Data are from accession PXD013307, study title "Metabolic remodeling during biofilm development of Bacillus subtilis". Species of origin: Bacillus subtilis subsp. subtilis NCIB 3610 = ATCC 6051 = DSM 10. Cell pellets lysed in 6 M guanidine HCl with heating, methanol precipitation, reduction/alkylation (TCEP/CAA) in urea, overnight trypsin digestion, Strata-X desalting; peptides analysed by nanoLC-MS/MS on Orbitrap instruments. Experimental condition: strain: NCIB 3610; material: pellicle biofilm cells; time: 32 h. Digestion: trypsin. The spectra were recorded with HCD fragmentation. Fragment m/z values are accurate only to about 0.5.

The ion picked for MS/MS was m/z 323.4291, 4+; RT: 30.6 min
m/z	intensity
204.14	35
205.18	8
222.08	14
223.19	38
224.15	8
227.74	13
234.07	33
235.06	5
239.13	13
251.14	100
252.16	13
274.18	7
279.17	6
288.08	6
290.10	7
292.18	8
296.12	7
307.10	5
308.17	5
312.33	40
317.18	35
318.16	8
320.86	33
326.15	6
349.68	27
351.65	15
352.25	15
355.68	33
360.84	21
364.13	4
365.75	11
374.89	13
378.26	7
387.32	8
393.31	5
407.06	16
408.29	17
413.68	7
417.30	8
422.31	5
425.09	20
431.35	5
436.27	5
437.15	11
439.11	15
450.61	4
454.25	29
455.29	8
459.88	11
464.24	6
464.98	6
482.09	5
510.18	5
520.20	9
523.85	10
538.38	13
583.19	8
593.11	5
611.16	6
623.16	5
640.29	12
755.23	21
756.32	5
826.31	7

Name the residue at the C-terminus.
K, that is, lysine.

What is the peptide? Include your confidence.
{"ILHTADWHLGK": "high"}

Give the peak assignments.
317.18	y3
204.14	y2
320.86	y5++
355.68	y9+++
454.25	y4
755.23	y6
227.74	y4++
640.29	y5
523.85	y9-H2O++
455.29	y4 iso1
826.31	y7
378.26	y6++
413.68	y7++
464.24	y8++
326.15	b6++
756.32	y6 iso1
436.27	y4-H2O
364.13	b3

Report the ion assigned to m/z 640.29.
The signal at m/z 640.29 is annotated y5: the last 5 residues (WHLGK), charge 1+.

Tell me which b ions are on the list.
b3 and b6.

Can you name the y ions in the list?
y2, y3, y4, y5, y6, y7, y8 and y9.